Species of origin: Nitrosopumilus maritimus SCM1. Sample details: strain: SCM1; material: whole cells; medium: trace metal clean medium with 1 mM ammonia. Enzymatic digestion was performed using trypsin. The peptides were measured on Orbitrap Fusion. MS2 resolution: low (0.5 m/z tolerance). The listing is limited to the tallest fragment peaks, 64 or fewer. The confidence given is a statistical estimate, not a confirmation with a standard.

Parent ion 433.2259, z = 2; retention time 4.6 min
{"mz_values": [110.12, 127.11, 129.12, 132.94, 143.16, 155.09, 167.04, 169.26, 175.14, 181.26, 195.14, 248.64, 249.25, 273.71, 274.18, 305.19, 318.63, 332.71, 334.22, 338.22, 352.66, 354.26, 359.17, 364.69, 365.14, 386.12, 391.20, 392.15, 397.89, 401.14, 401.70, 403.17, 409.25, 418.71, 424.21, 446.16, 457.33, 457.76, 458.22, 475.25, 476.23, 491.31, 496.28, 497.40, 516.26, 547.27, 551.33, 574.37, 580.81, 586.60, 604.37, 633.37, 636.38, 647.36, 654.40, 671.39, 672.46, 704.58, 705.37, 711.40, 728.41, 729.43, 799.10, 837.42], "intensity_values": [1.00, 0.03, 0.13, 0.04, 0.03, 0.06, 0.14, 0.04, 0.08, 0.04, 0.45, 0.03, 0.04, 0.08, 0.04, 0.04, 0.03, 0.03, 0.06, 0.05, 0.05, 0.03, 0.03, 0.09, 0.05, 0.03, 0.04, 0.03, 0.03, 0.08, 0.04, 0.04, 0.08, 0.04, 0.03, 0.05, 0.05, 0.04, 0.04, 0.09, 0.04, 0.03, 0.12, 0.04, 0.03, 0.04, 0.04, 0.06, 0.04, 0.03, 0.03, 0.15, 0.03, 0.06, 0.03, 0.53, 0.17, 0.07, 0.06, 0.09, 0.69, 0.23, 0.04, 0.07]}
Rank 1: HGPVHYR (prob. 99%)
PTMs: none
Calculated monoisotopic mass: 864.4355 Da
Matched intensity: 46%
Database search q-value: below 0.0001
Protein: Large ribosomal subunit protein uL13 (rpl13, A9A5C3)
Residues: 75-81
Species: Nitrosopumilus maritimus
Precursor neutral mass: 864.437 Da
Residues the ladder does not order: none
Annotated peaks:
167.04: a2
175.14: y1
195.14: b2
274.18: b3-H2O
338.22: y2
364.69: y6^2
391.20: b4
457.33: y3-H2O
475.25: y3
574.37: y4
654.40: y5-NH3
671.39: y5
672.46: y5 M+1
711.40: y6-NH3
728.41: y6
729.43: y6 M+1